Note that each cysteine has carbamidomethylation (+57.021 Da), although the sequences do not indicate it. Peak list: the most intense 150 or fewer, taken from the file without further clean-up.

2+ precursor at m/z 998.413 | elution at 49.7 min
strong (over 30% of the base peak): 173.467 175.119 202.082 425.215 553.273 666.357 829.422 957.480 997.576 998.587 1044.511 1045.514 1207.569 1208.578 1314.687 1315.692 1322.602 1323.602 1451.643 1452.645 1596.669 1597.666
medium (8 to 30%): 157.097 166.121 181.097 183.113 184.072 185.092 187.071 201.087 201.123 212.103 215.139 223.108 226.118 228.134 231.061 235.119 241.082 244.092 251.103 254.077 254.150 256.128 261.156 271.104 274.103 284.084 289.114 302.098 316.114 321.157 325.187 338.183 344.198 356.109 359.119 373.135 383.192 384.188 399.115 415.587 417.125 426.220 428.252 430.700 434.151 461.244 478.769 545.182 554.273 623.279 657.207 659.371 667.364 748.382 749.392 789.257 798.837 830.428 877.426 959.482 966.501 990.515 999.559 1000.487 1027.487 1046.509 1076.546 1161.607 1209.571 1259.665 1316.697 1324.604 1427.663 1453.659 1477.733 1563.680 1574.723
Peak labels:
175.12  y_1
338.18  y_2
425.22  y_3
553.27  y_4
666.36  y_5
829.42  y_6
957.48  y_7
1044.51  y_8
1207.57  y_9
1322.60  y_10
1451.64  y_11
187.07  b_2
302.10  b_3
417.13  b_4
545.18  b_5
789.26  b_7
321.16  y_2-17
1027.49  y_8-17
284.08  b_3-18
399.12  b_4-18
657.21  b_6-17
274.10  a_3
223.11  internal-YS-28
231.06  internal-DD
244.09  internal-DQ
251.10  internal-YS
359.12  internal-DDQ
373.14  internal-DQE
426.22  y_3 isotope
554.27  y_4 isotope
667.36  y_5 isotope
830.43  y_6 isotope
1045.51  y_8 isotope
1046.51  y_8 2nd isotope
1208.58  y_9 isotope
1323.60  y_10 isotope
1324.60  y_10 2nd isotope
1452.65  y_11 isotope
1453.66  y_11 2nd isotope
Suggested sequence: ADDDQEDYSQYLQSYR [99%]
Modifications: none | Share of listed intensity explained: 52% | Backbone bonds with an ion: 14 of 15

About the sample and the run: Experimental condition: organism: mouse gut microbiome with Escherichia coli spike-in; material: feces peptides spiked with E. coli peptides; treatment: 13C-labeled E. coli peptide spike-in; dose: 2 atom% 13C. The proteins had been digested by trypsin. MS2 spectra: HCD, acquired on Orbitrap Fusion.